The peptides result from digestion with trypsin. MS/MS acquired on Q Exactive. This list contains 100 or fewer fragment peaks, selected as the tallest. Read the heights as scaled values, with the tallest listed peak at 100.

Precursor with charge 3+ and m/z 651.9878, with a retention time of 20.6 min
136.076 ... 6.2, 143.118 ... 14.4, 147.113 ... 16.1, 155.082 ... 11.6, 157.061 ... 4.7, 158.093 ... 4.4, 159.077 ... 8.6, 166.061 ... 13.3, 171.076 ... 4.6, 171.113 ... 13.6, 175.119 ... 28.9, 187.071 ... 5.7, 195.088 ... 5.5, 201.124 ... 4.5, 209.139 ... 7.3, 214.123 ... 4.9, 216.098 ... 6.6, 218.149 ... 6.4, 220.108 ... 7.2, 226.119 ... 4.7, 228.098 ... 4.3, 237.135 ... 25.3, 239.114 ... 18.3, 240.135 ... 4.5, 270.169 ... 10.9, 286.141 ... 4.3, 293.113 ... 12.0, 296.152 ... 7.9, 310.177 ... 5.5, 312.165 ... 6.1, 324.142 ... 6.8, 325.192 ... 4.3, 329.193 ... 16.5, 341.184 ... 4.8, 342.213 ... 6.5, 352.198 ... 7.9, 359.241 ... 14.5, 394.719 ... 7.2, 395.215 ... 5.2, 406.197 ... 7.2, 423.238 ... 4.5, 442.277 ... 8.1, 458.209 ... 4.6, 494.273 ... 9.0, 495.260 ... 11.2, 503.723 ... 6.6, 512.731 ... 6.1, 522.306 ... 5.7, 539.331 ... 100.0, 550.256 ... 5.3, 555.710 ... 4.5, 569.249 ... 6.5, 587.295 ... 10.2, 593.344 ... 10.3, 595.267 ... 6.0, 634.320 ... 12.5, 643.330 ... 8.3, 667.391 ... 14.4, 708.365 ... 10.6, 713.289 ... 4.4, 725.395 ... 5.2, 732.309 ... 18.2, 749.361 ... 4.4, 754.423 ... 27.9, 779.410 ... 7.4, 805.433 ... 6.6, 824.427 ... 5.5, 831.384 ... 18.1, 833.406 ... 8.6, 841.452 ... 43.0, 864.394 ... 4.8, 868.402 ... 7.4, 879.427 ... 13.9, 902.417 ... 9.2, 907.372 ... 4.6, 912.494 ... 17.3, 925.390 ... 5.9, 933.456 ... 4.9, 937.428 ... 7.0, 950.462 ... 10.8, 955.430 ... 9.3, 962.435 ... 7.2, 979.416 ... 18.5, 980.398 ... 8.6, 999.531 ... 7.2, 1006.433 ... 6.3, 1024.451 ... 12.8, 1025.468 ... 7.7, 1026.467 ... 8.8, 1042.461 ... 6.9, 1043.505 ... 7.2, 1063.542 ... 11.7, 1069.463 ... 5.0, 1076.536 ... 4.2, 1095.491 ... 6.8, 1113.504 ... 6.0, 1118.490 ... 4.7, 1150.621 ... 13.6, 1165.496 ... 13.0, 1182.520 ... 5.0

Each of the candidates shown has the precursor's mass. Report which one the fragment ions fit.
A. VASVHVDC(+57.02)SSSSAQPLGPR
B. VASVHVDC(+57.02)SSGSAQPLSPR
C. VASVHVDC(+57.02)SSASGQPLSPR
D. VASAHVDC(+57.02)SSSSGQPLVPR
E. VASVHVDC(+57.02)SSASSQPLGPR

E fits best.

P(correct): 0.99
Annotated peaks: 143.12 is a2 | 155.08 is internal-GP | 158.09 is y1-NH3 | 159.08 is internal-AS | 171.11 is b2 | 175.12 is y1 | 209.14 is internal-VH-CO | 216.10 is internal-SQ | 226.12 is internal-QP | 237.14 is internal-VH | 240.14 is b3-H2O | 270.17 is y5^2 | 312.17 is y3-NH3 | 329.19 is y3 | 423.24 is internal-SVHV | 442.28 is y4 | 494.27 is b5 | 512.73 is b10-H2O^2 | 522.31 is y5-NH3 | 539.33 is y5 | 593.34 is b6 | 667.39 is y6 | 708.37 is b7 | 754.42 is y7 | 824.43 is y8-NH3 | 841.45 is y8 | 868.40 is b8 | 912.49 is y9 | 937.43 is b9-H2O | 955.43 is b9 | 999.53 is y10 | 1024.45 is b10-H2O | 1042.46 is b10 | 1095.49 is b11-H2O | 1113.50 is b11 | 1182.52 is b12-H2O